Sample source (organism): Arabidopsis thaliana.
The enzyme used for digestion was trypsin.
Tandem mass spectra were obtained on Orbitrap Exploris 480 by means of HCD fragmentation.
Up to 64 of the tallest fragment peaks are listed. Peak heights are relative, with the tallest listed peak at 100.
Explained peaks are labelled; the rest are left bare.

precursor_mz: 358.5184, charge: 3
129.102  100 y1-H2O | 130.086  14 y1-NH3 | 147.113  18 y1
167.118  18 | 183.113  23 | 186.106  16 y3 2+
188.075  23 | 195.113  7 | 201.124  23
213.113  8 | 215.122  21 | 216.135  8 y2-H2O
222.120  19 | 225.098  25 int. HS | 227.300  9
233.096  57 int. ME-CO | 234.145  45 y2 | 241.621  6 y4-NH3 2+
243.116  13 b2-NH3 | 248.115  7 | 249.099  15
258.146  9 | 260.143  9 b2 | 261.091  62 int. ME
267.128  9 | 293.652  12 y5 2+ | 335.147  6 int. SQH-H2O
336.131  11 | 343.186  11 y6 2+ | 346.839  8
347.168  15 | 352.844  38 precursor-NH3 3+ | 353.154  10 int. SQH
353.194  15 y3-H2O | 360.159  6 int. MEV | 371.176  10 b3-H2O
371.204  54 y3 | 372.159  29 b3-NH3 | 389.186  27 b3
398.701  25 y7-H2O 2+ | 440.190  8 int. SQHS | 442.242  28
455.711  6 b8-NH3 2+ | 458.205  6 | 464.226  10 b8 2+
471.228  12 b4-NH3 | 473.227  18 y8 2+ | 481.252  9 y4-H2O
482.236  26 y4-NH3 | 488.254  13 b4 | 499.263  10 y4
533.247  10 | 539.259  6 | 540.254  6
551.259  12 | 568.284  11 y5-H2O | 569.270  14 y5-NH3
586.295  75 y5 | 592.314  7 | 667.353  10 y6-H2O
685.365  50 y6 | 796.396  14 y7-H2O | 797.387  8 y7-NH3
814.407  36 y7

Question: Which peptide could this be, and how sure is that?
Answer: KMEVSQHSK (prob. 99%)

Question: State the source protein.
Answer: Large ribosomal subunit protein eL43y (RPL37AC, Q8RXU5), residues 28 to 36; number of other genes with the same peptide: 4.

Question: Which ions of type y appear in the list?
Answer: y1, y2, y3, y4, y5, y6, y7 and y8.

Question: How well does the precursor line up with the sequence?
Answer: m/z (calc) = 358.5185; error = -0.1 ppm.